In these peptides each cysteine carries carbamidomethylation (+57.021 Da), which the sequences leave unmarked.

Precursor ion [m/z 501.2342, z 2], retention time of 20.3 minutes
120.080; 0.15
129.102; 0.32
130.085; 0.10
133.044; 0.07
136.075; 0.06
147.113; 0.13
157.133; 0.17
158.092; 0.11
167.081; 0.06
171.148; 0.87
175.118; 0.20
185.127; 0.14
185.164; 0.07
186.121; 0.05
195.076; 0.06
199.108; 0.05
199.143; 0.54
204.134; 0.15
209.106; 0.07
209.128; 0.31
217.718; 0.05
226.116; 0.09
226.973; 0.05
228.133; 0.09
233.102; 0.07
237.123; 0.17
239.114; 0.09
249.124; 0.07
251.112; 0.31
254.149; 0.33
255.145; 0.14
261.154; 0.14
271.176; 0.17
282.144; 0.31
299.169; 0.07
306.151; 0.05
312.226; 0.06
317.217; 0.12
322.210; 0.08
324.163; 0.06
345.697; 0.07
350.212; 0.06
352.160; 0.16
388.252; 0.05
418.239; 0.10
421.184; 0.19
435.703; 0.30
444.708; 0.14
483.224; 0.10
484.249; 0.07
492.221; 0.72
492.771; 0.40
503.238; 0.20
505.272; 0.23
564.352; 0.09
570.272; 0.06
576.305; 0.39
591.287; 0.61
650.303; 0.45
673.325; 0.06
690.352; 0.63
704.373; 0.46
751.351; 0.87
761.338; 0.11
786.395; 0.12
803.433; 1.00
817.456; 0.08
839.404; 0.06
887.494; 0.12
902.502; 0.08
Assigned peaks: 175.12 y1 | 503.24 y4 | 650.30 y5 | 751.35 y6 | 444.71 y7++ | 251.11 b2 | 352.16 b3 | 158.09 y1-NH3 | 255.15 y2-NH3 | 435.70 y7-H2O++ | 233.10 b2-H2O | 324.16 a3 | 120.08 immonium F | 133.04 immonium C(cam)
First choice: (ac)-AHTFACPR 99%
Modifications: acetylation on the N-terminus; Monoisotopic mass: 1000.4549 Da; Backbone bonds with an ion: 5 of 7; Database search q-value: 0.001; From protein: Regulator of microtubule dynamics protein 1 (sup-35, Q9XWK6); Protein positions: 2-9

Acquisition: Organism(s): Caenorhabditis elegans. Sample conditions: material: embryos; treatment: heat stress (26 °C); extract: GFP-Trap immunoprecipitation. The peptides come from proteins digested with trypsin. The instrument was Orbitrap Exploris 480, and the fragmentation method was HCD.